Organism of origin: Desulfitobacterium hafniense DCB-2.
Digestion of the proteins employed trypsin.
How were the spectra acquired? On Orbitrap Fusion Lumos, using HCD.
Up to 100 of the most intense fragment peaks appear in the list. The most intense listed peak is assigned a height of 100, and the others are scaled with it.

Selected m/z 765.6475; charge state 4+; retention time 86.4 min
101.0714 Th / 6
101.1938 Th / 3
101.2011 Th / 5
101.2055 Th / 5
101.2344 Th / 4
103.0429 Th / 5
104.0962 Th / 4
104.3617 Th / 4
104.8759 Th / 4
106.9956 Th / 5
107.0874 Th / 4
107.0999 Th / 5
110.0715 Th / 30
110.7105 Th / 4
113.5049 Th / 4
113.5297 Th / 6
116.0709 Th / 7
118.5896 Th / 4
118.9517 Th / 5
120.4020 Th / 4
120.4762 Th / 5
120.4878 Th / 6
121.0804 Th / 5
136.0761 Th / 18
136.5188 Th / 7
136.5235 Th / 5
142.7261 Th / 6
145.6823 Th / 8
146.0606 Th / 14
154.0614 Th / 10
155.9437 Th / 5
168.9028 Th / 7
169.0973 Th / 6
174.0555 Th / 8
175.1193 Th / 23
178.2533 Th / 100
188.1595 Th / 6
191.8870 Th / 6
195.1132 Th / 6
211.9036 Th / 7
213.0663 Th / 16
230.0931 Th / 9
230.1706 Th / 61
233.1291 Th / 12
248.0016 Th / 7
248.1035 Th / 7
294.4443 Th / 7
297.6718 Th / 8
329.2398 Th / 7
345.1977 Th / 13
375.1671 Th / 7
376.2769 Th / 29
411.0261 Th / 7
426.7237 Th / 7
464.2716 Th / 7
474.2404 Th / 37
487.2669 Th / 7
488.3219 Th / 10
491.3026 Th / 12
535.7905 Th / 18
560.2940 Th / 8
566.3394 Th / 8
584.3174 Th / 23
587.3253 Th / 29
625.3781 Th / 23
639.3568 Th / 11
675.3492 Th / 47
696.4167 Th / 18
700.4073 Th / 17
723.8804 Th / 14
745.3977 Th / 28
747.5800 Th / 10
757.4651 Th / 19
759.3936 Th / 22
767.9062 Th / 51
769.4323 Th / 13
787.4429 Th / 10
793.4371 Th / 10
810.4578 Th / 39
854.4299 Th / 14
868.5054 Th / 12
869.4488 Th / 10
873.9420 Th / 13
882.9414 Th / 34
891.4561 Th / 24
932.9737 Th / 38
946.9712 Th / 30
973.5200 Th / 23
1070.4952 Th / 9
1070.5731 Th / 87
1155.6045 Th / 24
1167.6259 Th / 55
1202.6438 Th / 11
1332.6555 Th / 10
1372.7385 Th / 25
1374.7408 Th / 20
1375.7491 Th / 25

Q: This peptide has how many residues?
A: 25 amino acid residues.

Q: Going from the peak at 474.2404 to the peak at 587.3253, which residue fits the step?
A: With a residue mass of 113.0841, leucine or isoleucine (L/I) matches the gap of 113.0849.

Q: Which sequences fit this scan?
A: [TMT6plex]-DEILSAGYRDPAW[Trp->Kynurenin]GQPPYNAHTVLR
Reliability: 90%

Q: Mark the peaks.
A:
| m/z | ion |
|---|---|
| 175.1193 | y1 |
| 488.3219 | y4 |
| 625.3781 | y5 |
| 696.4167 | y6 |
| 810.4578 | y7 |
| 973.5200 | y8 |
| 487.2669 | y8²⁺ |
| 1070.5731 | y9 |
| 535.7905 | y9²⁺ |
| 1167.6259 | y10 |
| 584.3174 | y10²⁺ |
| 345.1977 | b1 |
| 474.2404 | b2 |
| 587.3253 | b3 |
| 700.4073 | b4 |
| 787.4429 | b5 |
| 675.3492 | b10²⁺ |
| 723.8804 | b11²⁺ |
| 759.3936 | b12²⁺ |
| 854.4299 | b13²⁺ |
| 882.9414 | b14²⁺ |
| 946.9712 | b15²⁺ |
| 793.4371 | y7-NH3 |
| 769.4323 | b5-H2O |
| 1332.6555 | b10-NH3 |
| 873.9420 | b14-H2O²⁺ |
| 169.0973 | int. PA |
| 195.1132 | int. PP |
| 248.1035 | int. W[Trp->Kynurenin]G |
| 375.1671 | int. PYN |
| 101.0714 | imm Q |
| 110.0715 | imm H |
| 136.0761 | imm Y |
| 230.1706 | intact tag |

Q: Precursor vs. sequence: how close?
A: The expected m/z is 765.6439, making the error +4.7 ppm.